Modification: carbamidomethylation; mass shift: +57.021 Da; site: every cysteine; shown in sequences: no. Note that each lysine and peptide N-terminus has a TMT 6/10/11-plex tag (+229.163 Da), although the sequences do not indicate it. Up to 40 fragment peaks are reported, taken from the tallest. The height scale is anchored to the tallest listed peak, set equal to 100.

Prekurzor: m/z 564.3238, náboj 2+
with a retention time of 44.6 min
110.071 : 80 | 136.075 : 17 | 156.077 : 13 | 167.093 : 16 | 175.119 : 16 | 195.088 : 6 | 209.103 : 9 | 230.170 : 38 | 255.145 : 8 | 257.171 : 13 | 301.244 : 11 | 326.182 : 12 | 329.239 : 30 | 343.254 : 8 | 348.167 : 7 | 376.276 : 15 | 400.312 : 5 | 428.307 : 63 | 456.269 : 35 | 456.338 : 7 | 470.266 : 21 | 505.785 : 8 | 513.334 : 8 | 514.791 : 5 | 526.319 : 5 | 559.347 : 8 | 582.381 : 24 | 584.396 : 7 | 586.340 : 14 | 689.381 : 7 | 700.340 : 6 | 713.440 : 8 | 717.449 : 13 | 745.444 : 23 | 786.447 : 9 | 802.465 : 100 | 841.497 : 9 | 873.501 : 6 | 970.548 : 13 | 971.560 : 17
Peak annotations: {"175.119": "y1 +R", "329.239": "b1 +V", "559.347": "b3 +MV", "255.145": "y2-NH3", "326.182": "y3-NH3", "301.244": "a1", "230.170": "intact tag"}
What it could be:
1. VMVPEAPR [leaning, 80%]
2. VVMPEAPR [doubtful, 10%]
Observed mass: 1126.633 Da

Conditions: The study covers Homo sapiens and Mus musculus. The sample: method: TMT isobaric labelling, high pH reversed-phase fractionation, nanoLC-MS/MS DDA; fraction: fraction 11. The peptides result from digestion with trypsin. Fragmentation was carried out by HCD.